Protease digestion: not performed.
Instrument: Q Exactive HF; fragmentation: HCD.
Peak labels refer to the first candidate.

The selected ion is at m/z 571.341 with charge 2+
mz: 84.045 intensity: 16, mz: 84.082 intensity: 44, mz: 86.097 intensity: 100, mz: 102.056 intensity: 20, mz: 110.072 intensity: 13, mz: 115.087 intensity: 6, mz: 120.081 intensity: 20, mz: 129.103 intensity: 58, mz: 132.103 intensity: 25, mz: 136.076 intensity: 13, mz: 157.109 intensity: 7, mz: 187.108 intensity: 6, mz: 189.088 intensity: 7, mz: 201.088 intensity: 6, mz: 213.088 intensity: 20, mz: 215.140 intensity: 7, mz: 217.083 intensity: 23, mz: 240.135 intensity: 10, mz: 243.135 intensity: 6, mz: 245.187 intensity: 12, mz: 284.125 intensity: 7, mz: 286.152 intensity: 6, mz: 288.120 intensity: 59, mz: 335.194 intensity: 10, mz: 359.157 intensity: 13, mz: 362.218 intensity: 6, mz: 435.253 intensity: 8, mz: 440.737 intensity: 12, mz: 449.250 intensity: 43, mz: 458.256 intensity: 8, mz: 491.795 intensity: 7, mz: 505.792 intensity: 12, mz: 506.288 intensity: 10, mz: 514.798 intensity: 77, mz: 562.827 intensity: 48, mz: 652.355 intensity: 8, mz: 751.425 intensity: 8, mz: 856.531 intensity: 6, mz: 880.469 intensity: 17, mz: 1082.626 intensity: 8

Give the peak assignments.
y1 +L 132.103; y2 +L 245.187; y7 856.531; b2 +RE 286.152; b5++ +IRN 335.194; b7++ +VE 449.250; b8++ +L 505.792; b5-NH3 652.355; b6-NH3 751.425; b7-NH3 880.469; b7-NH3++ 440.737; p-NH3++ 562.827; immonium E-H2O 84.045; immonium L/I 86.097; immonium E 102.056

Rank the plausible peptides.
- REIRNVELL, fairly confident, 95%